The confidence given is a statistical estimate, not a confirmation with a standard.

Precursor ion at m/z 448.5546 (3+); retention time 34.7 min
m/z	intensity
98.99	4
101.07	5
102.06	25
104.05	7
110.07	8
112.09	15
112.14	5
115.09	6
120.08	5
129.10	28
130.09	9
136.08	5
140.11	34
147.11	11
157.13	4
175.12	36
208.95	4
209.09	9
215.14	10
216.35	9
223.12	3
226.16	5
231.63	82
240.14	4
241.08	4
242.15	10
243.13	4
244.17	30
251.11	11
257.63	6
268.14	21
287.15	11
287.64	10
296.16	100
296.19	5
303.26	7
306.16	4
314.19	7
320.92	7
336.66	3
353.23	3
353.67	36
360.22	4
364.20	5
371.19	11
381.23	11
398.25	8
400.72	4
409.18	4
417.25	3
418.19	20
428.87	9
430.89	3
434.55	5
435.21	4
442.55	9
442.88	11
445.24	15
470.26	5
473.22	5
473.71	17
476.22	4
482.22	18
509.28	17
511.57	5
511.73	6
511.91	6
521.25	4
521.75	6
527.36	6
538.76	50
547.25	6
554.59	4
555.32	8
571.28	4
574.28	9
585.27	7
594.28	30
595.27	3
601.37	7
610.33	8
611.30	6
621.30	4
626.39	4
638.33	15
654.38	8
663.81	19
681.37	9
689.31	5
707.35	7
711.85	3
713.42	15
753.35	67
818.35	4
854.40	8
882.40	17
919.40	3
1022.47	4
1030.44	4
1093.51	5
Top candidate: (-17.03)-QRLQEDEMRR (confident, 99%)
Formula: C53H90N20O19S; Monoisotopic mass: 1342.6412 Da; Cleavages seen: 7 of 9; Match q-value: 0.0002; Species: Homo sapiens; Stretches of unproven order: Q1-R2, M8-R9
Peak identities: 101.07 [Q immonium], 102.06 [E immonium], 104.05 [M immonium], 112.09 [R-NH3 immonium], 175.12 [y1], 223.12 [y3-NH3^2+], 231.63 [y3^2+], 240.14 [a2], 242.15 [internal LQ], 251.11 [b2-NH3], 268.14 [b2], 287.15 [y4-H2O^2+], 287.64 [y4-NH3^2+], 296.16 [y4^2+], 314.19 [y2-NH3], 353.23 [a3], 353.67 [y5^2+], 364.20 [b3-NH3], 371.19 [internal LQE], 381.23 [b3], 398.25 [internal RLQ], 409.18 [y6-H2O^2+], 418.19 [y6^2+], 442.55 [precursor-H2O^3+], 442.88 [precursor-NH3^3+], 445.24 [y3-NH3], 473.22 [y7-H2O^2+], 473.71 [y7-NH3^2+], 482.22 [y7^2+], 509.28 [b4], 538.76 [y8^2+], 574.28 [y4-NH3], 585.27 [b9^2+], 610.33 [a5], 621.30 [b5-NH3], 638.33 [b5], 689.31 [y5-NH3], 753.35 [b6], 818.35 [y6-NH3], 854.40 [a7], 882.40 [b7]

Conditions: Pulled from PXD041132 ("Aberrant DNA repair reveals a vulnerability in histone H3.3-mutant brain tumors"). This one is from Homo sapiens. Sample details: strain: U2OS; material: cells (histone gel bands from total extract). Digestion: trypsin. Fragmentation was carried out by HCD, with Q Exactive HF as the instrument.